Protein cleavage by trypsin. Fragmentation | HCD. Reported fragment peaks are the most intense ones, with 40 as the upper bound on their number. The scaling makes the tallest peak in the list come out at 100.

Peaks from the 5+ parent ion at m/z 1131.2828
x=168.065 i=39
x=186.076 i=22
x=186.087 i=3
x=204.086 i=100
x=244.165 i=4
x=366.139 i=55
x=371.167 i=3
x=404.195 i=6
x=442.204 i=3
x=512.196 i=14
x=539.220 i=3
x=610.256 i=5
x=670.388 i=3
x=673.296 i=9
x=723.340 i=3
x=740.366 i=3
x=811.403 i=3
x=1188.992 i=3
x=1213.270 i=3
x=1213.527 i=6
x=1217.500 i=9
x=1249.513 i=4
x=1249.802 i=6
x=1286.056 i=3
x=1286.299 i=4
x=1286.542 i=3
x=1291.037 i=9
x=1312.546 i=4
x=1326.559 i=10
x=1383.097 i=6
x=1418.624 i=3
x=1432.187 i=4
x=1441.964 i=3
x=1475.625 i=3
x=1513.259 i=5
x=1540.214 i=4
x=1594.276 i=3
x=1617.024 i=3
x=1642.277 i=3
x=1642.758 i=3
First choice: none found
Observed mass: 5651.378 Da